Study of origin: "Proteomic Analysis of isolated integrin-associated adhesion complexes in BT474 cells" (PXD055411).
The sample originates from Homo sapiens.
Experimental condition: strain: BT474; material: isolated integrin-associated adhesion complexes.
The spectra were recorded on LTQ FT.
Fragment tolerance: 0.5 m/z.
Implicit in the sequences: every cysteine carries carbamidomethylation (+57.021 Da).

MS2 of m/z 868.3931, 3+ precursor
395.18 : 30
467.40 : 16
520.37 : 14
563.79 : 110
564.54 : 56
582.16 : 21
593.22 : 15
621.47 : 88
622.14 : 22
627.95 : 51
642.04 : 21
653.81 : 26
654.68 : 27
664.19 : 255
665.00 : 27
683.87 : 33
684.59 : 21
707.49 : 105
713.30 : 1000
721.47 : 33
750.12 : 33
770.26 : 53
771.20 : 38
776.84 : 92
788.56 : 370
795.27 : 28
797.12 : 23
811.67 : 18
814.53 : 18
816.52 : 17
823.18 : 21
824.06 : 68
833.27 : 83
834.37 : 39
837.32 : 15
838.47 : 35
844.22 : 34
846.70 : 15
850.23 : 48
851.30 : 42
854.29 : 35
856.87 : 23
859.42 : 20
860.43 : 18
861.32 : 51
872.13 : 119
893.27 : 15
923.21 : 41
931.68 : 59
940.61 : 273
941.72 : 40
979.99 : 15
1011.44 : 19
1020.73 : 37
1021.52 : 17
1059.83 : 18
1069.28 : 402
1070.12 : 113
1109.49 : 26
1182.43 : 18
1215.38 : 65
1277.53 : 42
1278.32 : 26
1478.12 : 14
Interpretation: [Ammonia-loss]-QEPEPCHPGFDAESYTFTVPRR
Confidence in the match: 0.99
Mods: ammonia loss on the N-terminus; Chemical formula: C115H163N31O37S; Precursor mass error: +1.1 ppm; Intensity explained: 65%; Protein: Cadherin-1 (CDH1, P12830); Observed mass: 2602.157 Da; Residues the ladder does not order: Q1-E2, P3-E4, P8-F10, A12-E13, S14-R21
Fragment annotation: {"563.79": "y9²⁺", "664.19": "y11²⁺", "721.47": "y12²⁺", "872.13": "y15²⁺", "940.61": "y16²⁺", "1020.73": "y17²⁺", "1069.28": "y18²⁺", "713.30": "y18³⁺", "788.56": "y20³⁺", "861.32": "b7", "1277.53": "b11", "1215.38": "b21²⁺", "1109.49": "y9-NH3", "621.47": "y16-H2O³⁺", "844.22": "b7-NH3", "833.27": "a7"}